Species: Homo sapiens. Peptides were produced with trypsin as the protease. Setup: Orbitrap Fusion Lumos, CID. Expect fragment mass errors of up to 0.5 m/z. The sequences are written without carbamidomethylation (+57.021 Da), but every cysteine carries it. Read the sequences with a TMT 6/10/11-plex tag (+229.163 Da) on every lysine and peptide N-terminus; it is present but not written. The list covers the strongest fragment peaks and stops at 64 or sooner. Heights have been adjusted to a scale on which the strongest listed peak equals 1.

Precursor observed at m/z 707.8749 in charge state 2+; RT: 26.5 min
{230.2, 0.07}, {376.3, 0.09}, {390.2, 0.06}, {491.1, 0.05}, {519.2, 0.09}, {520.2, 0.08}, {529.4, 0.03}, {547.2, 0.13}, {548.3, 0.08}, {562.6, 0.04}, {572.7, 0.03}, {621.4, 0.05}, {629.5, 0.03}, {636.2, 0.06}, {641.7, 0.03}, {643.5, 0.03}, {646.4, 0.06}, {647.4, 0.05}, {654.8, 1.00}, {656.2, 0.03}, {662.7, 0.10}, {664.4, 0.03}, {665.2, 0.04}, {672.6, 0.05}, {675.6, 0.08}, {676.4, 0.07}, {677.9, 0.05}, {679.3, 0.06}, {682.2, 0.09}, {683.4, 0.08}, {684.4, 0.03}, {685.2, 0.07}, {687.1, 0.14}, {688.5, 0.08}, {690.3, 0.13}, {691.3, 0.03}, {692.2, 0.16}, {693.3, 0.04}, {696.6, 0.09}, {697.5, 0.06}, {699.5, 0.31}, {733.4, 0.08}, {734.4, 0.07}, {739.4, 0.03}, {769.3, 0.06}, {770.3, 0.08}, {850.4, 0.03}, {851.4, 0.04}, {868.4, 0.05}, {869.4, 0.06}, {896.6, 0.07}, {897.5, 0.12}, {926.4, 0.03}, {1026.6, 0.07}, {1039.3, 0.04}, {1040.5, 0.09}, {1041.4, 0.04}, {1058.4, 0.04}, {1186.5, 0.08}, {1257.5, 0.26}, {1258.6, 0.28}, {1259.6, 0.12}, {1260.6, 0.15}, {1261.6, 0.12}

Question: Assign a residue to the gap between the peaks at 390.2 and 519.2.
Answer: Spacing 129.0 -> glutamate (E), residue mass 129.0.

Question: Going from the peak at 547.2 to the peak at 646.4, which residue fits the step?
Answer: Spacing 99.2 -> valine (V), residue mass 99.1.

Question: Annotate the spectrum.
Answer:
y1: 376.3
b1: 390.2
a2: 491.1
b2: 519.2
y3: 547.2
y4: 646.4
b3-H2O: 664.4
b3: 682.2
y5: 733.4
b4: 769.3
b5-H2O: 850.4
b5: 868.4
y6: 896.6
b7: 1039.3

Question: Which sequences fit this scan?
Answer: CEYSVGNK (prob. 0.99)

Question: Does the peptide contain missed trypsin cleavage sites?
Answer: The peptide contains none.

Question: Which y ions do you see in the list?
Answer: y1, y3, y4, y5 and y6.